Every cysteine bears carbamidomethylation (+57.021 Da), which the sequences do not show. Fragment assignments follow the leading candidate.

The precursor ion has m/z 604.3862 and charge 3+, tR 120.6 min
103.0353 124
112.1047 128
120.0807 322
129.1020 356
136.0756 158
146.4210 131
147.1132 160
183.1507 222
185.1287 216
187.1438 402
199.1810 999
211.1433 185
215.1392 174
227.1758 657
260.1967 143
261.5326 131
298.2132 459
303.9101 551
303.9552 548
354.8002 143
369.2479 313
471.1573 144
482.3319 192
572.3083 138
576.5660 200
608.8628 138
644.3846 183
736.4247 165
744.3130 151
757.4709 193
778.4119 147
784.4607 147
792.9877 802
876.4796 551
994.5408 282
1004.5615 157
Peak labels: 147.1132 (y1 +K) | 260.1967 (y2 +L) | 876.4796 (y7) | 1004.5615 (y8 +K) | 608.8628 (y10++ +LV) | 644.3846 (y11++ +A) | 757.4709 (y13++ +LL) | 792.9877 (y14++ +A) | 227.1758 (b2 +LL) | 298.2132 (b3 +A) | 129.1020 (y1-H2O) | 199.1810 (a2) | 185.1287 (int. LA) | 187.1438 (int. TL-CO) | 215.1392 (int. TL) | 369.2479 (int. ALLA)
Proposed sequence: LLALLALVKPEVW[+3.9949]TLK (0.85)
Chemical formula: C88H151N19O21
Calculated mass: 1810.1332 Da
Mass error: +2.0 ppm
Explained intensity: 58%
Protein match: Proteasome activator complex subunit 2 (Psme2, P97372)
Position in protein: 100-115
Measured neutral mass: 1810.137 Da
Residues whose order the peaks leave open: L7-V8, P10-T14

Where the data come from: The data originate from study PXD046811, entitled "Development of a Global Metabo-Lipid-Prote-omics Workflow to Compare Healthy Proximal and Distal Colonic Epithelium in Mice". The sample analysed here came from Mus musculus. The sample: genotype: wild type; health: healthy. The proteins underwent trypsin digestion. The instrument was Q Exactive HF-X, and the fragmentation method was HCD.